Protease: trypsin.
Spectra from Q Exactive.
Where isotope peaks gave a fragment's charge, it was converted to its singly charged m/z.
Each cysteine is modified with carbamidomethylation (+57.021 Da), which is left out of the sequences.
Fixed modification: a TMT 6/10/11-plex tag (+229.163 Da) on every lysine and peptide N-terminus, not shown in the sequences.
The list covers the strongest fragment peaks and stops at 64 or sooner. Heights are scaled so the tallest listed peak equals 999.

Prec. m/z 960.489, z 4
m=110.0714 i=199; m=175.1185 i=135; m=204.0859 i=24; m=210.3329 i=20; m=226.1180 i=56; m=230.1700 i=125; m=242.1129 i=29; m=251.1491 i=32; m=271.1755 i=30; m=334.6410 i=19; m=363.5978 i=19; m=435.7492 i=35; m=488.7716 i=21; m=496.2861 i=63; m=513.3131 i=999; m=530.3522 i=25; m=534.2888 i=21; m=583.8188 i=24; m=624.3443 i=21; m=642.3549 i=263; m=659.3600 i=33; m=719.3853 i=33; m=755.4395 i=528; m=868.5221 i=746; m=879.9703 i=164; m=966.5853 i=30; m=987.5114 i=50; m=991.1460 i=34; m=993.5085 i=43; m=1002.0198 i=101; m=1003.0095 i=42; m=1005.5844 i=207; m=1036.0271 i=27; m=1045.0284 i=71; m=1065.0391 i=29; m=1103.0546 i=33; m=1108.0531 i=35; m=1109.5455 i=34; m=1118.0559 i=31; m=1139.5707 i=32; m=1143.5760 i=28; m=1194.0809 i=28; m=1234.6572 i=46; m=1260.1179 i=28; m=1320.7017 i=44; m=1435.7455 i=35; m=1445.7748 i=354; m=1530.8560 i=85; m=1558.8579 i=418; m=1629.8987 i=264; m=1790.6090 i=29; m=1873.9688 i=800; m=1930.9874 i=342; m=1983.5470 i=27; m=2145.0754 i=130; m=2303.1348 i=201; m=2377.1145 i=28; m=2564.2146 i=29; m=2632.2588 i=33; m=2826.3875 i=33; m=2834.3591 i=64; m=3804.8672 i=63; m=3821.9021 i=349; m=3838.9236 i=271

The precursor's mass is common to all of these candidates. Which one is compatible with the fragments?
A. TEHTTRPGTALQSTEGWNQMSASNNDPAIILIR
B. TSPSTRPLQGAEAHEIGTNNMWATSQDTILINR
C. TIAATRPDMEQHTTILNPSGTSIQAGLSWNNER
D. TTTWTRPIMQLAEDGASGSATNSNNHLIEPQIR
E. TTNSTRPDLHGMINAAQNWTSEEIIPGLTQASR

Selected: D, TTTWTRPIMQLAEDGASGSATNSNNHLIEPQIR.

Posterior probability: 0.99
Fragment ions: 175.1185: y1; 513.3131: y4; 642.3549: y5; 755.4395: y6; 868.5221: y7; 1005.5844: y8; 1320.7017: y11; 719.3853: b4; 488.7716: b6²⁺; 659.3600: b9²⁺; 1445.7748: b10; 1558.8579: b11; 1629.8987: b12; 879.9703: b13²⁺; 1873.9688: b14; 1930.9874: b15; 1045.0284: b17²⁺; 1260.1179: b22²⁺; 2834.3591: b25; 991.1460: b26³⁺; 1109.5455: b29³⁺; 271.1755: y2-NH3; 496.2861: y4-NH3; 624.3443: y5-H2O; 2377.1145: y23-NH3; 1036.0271: b17-H2O²⁺; 1065.0391: b18-NH3²⁺; 1108.0531: b19-H2O²⁺; 1143.5760: b20-H2O²⁺; 1194.0809: b21-H2O²⁺; 1530.8560: a11; 3838.9236: parent; 226.1180: int PQ; 251.1491: int HL; 110.0714: H immonium; 230.1700: tag ion